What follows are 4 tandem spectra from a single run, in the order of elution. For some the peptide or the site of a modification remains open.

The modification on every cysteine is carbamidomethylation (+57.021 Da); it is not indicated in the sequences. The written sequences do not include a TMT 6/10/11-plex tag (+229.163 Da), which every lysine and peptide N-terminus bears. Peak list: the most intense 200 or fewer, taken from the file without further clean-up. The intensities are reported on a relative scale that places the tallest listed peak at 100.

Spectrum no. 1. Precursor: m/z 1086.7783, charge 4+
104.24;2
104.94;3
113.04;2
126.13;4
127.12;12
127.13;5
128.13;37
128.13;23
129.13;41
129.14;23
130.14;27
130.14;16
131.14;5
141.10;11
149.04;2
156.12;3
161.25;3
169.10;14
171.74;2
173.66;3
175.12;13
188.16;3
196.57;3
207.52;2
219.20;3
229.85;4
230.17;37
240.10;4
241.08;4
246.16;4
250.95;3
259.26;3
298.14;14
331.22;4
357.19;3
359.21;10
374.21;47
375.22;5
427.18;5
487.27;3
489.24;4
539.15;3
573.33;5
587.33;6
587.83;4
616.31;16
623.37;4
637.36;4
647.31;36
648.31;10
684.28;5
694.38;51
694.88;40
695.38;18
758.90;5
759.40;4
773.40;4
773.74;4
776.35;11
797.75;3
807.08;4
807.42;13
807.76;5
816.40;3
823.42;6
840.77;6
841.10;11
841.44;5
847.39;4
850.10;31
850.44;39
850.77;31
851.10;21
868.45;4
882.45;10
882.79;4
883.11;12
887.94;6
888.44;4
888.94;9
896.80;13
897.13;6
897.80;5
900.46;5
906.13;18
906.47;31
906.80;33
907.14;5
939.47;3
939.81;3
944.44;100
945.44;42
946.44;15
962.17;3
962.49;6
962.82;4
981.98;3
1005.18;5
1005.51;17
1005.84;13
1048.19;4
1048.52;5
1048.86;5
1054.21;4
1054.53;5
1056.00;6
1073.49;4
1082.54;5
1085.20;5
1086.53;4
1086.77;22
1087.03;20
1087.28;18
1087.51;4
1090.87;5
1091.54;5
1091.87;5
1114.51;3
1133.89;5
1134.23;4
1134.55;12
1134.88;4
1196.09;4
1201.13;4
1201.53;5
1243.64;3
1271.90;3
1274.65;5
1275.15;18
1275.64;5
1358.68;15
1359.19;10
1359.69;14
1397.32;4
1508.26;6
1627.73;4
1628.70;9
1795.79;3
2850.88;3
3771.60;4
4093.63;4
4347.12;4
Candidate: EQEAEKVDEEEGEKTEPAPAEEQEPAEGTDQAR with an M+1 precursor (high)
Marked peaks: y1+ = 175.12, y2+ = 246.16, y3+ = 374.21, y4+ = 489.24, y6+ = 647.31, y7+ = 776.35, y8+ = 847.39, y9+ = 944.44, y10+ = 1073.49, y15+ = 1627.73, y17+ = 1795.79, b1+ = 359.21, b2+ = 487.27, b3+ = 616.31, b5+ = 816.40, b6++ = 587.33, b8++ = 694.38, b9++ = 758.90, b10++ = 823.42, b11++ = 887.94, b14+++ = 773.40, b15+++ = 807.08, b16++ = 1274.65, b16+++ = 850.10, b17+++ = 882.45, b18++ = 1358.68, b18+++ = 906.13, b21+++ = 1005.18, b22+++ = 1048.19, b23+++ = 1090.87, b24+++ = 1133.89, y3-NH3+ = 357.19, b15-H2O++ = 1201.13, a1+ = 331.22, p++++ = 1086.53, internal PA-CO = 141.10, internal PA = 169.10, internal EPA = 298.14, internal PAEE = 427.18, internal PAEEQE = 684.28, intact tag = 230.17, reporter ion = 126.13, reporter ion = 127.12, reporter ion = 127.13, reporter ion = 128.13, reporter ion = 128.13, reporter ion = 129.13, reporter ion = 129.14, reporter ion = 130.14, reporter ion = 130.14, reporter ion = 131.14, y3+ M+1 = 375.22, b6++ M+1 = 587.83, y6+ M+1 = 648.31, b8++ M+1 = 694.88, b8++ M+2 = 695.38, b9++ M+1 = 759.40, b14+++ M+1 = 773.74, b15+++ M+1 = 807.42, b15+++ M+2 = 807.76, b16+++ M+1 = 850.44, b16+++ M+2 = 850.77, b16+++ M+3 = 851.10, b17+++ M+1 = 882.79, b11++ M+1 = 888.44, b11++ M+2 = 888.94, b18+++ M+1 = 906.47, b18+++ M+2 = 906.80, b18+++ M+3 = 907.14, y9+ M+1 = 945.44, y9+ M+2 = 946.44, b21+++ M+1 = 1005.51, b21+++ M+2 = 1005.84, b22+++ M+1 = 1048.52, b22+++ M+2 = 1048.86, p++++ M+1 = 1086.77, p++++ M+2 = 1087.03, p++++ M+3 = 1087.28, b24+++ M+1 = 1134.23, b24+++ M+2 = 1134.55, b24+++ M+3 = 1134.88, b16++ M+1 = 1275.15, b16++ M+2 = 1275.64, b18++ M+1 = 1359.19, b18++ M+2 = 1359.69

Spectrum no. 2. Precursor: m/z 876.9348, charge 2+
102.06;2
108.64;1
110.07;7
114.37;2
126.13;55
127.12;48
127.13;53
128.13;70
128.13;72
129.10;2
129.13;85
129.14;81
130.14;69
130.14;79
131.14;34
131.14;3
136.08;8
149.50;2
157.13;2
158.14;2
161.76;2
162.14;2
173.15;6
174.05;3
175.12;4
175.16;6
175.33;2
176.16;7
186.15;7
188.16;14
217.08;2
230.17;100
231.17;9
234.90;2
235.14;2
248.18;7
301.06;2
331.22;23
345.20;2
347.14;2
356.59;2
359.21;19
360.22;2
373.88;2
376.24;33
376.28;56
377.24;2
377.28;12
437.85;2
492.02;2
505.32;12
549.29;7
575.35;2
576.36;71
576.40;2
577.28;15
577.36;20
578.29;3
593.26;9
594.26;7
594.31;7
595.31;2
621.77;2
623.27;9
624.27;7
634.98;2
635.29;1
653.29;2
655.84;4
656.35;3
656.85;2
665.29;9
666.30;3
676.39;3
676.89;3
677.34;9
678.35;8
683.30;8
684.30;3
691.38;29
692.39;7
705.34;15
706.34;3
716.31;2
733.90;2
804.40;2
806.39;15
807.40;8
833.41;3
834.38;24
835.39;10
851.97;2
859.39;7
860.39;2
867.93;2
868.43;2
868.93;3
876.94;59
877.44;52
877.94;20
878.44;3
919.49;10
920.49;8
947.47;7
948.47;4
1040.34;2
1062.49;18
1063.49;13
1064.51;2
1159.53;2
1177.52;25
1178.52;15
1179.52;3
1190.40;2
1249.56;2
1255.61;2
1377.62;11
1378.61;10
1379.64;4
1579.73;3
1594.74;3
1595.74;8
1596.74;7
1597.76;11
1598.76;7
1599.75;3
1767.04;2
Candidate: EW[Dioxidation]QELDDAEK (fairly high)
Marked peaks: y1+ = 376.28, y2+ = 505.32, y3+ = 576.36, y4+ = 691.38, y6+ = 919.49, b1+ = 359.21, b2+ = 577.28, b3+ = 705.34, b4+ = 834.38, b5+ = 947.47, b6+ = 1062.49, b7+ = 1177.52, a1+ = 331.22, a2+ = 549.29, a3+ = 677.34, a4+ = 806.39, p-H2O++ = 867.93, p++ = 876.94, internal W[Dioxidation]Q = 347.14, imm. E = 102.06, intact tag = 230.17, reporter ion = 126.13, reporter ion = 127.12, reporter ion = 127.13, reporter ion = 128.13, reporter ion = 128.13, reporter ion = 129.13, reporter ion = 129.14, reporter ion = 130.14, reporter ion = 130.14, reporter ion = 131.14, reporter ion = 131.14, intact tag M+1 = 231.17, b1+ M+1 = 360.22, y1+ M+1 = 377.28, y3+ M+1 = 577.36, b2+ M+1 = 578.29, a3+ M+1 = 678.35, y4+ M+1 = 692.39, a4+ M+1 = 807.40, b4+ M+1 = 835.39, p-H2O++ M+1 = 868.43, p-H2O++ M+2 = 868.93, p++ M+1 = 877.44, p++ M+2 = 877.94, p++ M+3 = 878.44, y6+ M+1 = 920.49, b5+ M+1 = 948.47, b6+ M+1 = 1063.49, b7+ M+1 = 1178.52, b7+ M+2 = 1179.52

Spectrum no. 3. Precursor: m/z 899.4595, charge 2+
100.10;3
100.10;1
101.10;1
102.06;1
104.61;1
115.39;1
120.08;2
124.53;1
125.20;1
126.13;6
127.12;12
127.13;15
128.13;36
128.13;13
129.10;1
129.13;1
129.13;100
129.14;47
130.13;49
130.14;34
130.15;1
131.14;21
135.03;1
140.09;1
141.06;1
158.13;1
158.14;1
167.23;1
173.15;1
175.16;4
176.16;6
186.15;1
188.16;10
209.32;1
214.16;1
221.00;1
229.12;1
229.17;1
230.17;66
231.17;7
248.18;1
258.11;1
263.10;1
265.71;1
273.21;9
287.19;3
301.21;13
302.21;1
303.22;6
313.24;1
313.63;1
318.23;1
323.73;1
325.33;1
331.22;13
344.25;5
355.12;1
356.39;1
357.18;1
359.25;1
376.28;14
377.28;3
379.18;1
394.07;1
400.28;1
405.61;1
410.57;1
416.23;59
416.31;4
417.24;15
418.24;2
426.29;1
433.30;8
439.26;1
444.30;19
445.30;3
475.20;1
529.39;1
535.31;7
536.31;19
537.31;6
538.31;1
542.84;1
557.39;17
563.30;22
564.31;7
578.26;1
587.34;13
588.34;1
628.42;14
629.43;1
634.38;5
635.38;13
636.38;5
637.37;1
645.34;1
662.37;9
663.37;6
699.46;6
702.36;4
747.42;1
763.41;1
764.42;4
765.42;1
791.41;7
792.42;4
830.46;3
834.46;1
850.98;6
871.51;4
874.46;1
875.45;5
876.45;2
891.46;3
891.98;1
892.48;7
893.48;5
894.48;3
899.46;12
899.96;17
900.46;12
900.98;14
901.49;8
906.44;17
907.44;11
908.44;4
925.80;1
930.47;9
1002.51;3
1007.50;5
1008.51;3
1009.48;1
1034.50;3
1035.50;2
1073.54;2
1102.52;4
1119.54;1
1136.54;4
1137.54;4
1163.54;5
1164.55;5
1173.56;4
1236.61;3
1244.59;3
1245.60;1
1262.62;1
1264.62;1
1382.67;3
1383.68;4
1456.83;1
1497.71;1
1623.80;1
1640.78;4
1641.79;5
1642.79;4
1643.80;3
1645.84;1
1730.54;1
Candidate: ADFVEDQEVCK (high)
Marked peaks: y1+ = 376.28, y2+ = 536.31, y3+ = 635.38, y4+ = 764.42, y5+ = 892.48, y6+ = 1007.50, y7+ = 1136.54, y9+ = 1382.67, y10+ = 1497.71, b1+ = 301.21, b2+ = 416.23, b3+ = 563.30, b4+ = 662.37, b5+ = 791.41, b6+ = 906.44, b7+ = 1034.50, b8+ = 1163.54, b9+ = 1262.62, y1-NH3+ = 359.25, y5-H2O+ = 874.46, y5-NH3+ = 875.45, b9-H2O+ = 1244.59, a1+ = 273.21, a3+ = 535.31, a4+ = 634.38, p++ = 899.46, internal VE = 229.12, internal QE = 258.11, internal DF = 263.10, internal QEV = 357.18, imm. E = 102.06, imm. F = 120.08, intact tag = 230.17, reporter ion = 126.13, reporter ion = 127.12, reporter ion = 127.13, reporter ion = 128.13, reporter ion = 128.13, reporter ion = 129.13, reporter ion = 129.13, reporter ion = 129.14, reporter ion = 130.13, reporter ion = 130.14, reporter ion = 130.15, reporter ion = 131.14, intact tag M+1 = 231.17, b1+ M+1 = 302.21, y1+ M+1 = 377.28, b2+ M+1 = 417.24, b2+ M+2 = 418.24, y2+ M+1 = 537.31, b3+ M+1 = 564.31, y3+ M+1 = 636.38, b4+ M+1 = 663.37, y4+ M+1 = 765.42, b5+ M+1 = 792.42, y5-NH3+ M+1 = 876.45, y5+ M+1 = 893.48, y5+ M+2 = 894.48, p++ M+1 = 899.96, p++ M+2 = 900.46, b6+ M+1 = 907.44, b6+ M+2 = 908.44, y6+ M+1 = 1008.51, b7+ M+1 = 1035.50, y7+ M+1 = 1137.54, b8+ M+1 = 1164.55, b9-H2O+ M+1 = 1245.60, y9+ M+1 = 1383.68

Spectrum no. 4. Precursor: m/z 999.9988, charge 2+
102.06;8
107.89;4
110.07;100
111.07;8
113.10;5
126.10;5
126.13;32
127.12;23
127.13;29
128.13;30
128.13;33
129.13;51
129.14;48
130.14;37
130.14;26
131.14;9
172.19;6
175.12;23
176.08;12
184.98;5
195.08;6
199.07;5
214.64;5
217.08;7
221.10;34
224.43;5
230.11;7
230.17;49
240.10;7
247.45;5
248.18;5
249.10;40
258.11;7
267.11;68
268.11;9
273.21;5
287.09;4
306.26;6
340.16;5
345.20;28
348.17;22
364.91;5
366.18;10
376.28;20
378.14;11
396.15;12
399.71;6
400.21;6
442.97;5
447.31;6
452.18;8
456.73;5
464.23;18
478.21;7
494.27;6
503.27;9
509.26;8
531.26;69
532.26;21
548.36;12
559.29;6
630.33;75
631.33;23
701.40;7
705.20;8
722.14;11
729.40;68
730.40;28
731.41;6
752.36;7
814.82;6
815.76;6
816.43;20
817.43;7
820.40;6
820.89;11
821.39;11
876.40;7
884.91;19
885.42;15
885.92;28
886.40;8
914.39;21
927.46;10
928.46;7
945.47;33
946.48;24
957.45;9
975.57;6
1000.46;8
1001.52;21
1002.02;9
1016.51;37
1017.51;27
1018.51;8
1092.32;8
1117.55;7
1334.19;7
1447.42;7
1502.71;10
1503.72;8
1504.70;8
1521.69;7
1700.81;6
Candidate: DGEVVSEATQQQ[Deamidated]HEVL (low); or DGEVVSEATQQ[Deamidated]QHEVL (very low); or DGEVVSEATQ[Deamidated]QQHEVL (very low)
Marked peaks for the first candidate: b1+ = 345.20, b3+ = 531.26, b4+ = 630.33, b5+ = 729.40, b6+ = 816.43, b7+ = 945.47, b8+ = 1016.51, b9+ = 1117.55, b12+ = 1502.71, b13++ = 820.40, b14++ = 884.91, b7-H2O+ = 927.46, b14-NH3++ = 876.40, a3+ = 503.27, a5+ = 701.40, internal SE-H2O = 199.07, internal SE = 217.08, internal TQ = 230.11, internal QQ[Deamidated] = 258.11, internal Q[Deamidated]H = 267.11, internal HEV-H2O = 348.17, internal HEV = 366.18, internal Q[Deamidated]HE-H2O = 378.14, internal Q[Deamidated]HE = 396.15, imm. E = 102.06, imm. H = 110.07, intact tag = 230.17, reporter ion = 126.13, reporter ion = 127.12, reporter ion = 127.13, reporter ion = 128.13, reporter ion = 128.13, reporter ion = 129.13, reporter ion = 129.14, reporter ion = 130.14, reporter ion = 130.14, reporter ion = 131.14, imm. H M+1 = 111.07, internal Q[Deamidated]H M+1 = 268.11, b3+ M+1 = 532.26, b4+ M+1 = 631.33, b5+ M+1 = 730.40, b5+ M+2 = 731.41, b6+ M+1 = 817.43, b13++ M+1 = 820.89, b13++ M+2 = 821.39, b7-H2O+ M+1 = 928.46, b7+ M+1 = 946.48, b8+ M+1 = 1017.51, b8+ M+2 = 1018.51, b12+ M+1 = 1503.72

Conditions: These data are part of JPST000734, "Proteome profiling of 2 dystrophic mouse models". The sample comes from Mus musculus. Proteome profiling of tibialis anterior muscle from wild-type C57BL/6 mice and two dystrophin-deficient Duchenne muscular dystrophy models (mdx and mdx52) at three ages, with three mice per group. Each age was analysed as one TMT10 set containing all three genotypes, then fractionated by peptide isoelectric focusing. Experimental condition: strain: C57BL/6 background; material: tibialis anterior muscle; health: mixed: healthy and Duchenne muscular dystrophy models; multiplexed genotypes: wild type, mdx, mdx52 (3 mice each); fraction: IEF fraction 09. Digestion protease: trypsin. Spectra were acquired by HCD fragmentation; the instrument was Q Exactive.